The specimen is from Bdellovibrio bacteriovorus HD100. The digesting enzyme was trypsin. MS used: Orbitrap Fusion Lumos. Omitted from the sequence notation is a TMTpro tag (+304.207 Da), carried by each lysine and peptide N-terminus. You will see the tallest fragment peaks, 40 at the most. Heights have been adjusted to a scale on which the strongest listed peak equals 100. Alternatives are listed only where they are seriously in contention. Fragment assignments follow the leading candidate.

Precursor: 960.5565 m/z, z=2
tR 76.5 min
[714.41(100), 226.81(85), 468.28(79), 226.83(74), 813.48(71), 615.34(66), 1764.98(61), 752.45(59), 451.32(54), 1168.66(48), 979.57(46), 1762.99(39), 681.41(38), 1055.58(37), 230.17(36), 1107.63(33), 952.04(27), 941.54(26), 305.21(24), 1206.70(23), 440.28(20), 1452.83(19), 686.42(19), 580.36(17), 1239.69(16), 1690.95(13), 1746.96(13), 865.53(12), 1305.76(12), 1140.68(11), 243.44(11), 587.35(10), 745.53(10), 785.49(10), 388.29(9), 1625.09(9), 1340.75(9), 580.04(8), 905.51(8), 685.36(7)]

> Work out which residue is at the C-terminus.
That is lysine (K).

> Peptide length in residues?
Length: 11 residues.

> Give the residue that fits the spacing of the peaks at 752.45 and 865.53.
A gap of 113.08 fits leucine or isoleucine (L/I), residue mass 113.08.

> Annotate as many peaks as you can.
tag ion (305.21), a1 (440.28), y1 (451.32), b1 (468.28), y2 (580.36), a2 (587.35), b2 (615.34), y3 (681.41), a3 (686.42), b3 (714.41), y4 (752.45), a4 (785.49), b4 (813.48), y5 (865.53), b5 (941.54), precursor-NH3²⁺ (952.04), y6 (979.57), b6 (1055.58), y7 (1107.63), a7 (1140.68), b7 (1168.66), y8 (1206.70), b8 (1239.69), y9 (1305.76), b9 (1340.75), y10 (1452.83)

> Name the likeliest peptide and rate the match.
YFVVQNIATEK [0.99]